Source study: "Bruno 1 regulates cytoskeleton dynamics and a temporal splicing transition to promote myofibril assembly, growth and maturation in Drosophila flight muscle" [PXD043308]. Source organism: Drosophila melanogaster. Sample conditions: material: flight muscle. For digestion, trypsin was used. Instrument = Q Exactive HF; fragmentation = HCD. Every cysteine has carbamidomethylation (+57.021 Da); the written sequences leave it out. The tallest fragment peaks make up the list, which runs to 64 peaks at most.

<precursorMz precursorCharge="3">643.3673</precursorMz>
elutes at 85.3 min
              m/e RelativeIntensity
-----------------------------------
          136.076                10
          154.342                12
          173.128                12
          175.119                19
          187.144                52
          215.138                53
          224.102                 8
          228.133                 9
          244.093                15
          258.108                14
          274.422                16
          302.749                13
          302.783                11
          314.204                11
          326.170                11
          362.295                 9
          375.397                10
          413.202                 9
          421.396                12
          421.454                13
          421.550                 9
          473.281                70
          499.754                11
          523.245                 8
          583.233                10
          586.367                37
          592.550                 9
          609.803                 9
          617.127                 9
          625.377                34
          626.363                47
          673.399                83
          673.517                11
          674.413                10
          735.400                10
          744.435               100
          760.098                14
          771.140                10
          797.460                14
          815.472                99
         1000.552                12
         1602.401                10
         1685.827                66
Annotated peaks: 175.12 is y1 +R | 473.28 is y4 +AQV | 586.37 is y5 +L | 673.40 is y6 +S | 744.44 is y7 +A | 815.47 is y8 +A | 215.14 is b2 +TL | 314.20 is b3 +V | 797.46 is y8-H2O | 735.40 is y14-NH3^2 | 187.14 is a2 | 228.13 is int(VQ) | 244.09 is int(DQ)
Likeliest peptide: TLVQTTIDQLAASLAQVR (0.90)
Theoretical neutral mass: 1927.0738 Da
Precursor error: +3.2 ppm
Bonds covered: 8 of 17
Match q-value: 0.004
Precursor neutral mass: 1927.080 Da
Stretches of unproven order: T1-L2, Q4-L10, A15-V17